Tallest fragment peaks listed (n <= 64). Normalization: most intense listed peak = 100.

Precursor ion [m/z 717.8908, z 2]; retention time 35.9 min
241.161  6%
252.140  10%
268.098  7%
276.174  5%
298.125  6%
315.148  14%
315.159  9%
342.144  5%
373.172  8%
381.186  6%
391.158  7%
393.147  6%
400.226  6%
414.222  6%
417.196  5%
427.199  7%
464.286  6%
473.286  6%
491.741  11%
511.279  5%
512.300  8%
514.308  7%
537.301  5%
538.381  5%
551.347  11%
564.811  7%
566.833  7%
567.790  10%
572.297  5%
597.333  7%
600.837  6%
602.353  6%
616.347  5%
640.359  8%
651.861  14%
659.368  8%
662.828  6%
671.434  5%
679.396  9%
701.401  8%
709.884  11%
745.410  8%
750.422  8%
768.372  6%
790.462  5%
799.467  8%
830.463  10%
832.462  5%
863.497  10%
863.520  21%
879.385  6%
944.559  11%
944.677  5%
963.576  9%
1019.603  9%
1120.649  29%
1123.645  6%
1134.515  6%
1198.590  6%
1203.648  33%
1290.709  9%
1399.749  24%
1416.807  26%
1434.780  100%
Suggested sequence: WQTGVLAEQFKK, 0.90
Mods: none
Elemental formula: C67H103N17O18
Monoisotopic mass: 1433.7667 Da
Error: +0.2 ppm
Share of listed intensity explained: 28%
Cleavages seen: 3 of 11
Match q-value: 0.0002
Residues the ladder does not order: W1-Q2, G4-L6, A7-K12
Interpreted peaks:
298.125 → b2-NH3
315.148 → b2
616.347 → y11-NH3++
750.422 → y6
944.559 → y8-H2O
1019.603 → y9
1120.649 → y10
1434.780 → p

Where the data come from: The sample derives from Arabidopsis thaliana. The sample: material: seedlings; time: 10 days; extract: anti-GFP immunoprecipitation. Digestion of the proteins employed trypsin. Acquisition: CID on timsTOF Pro.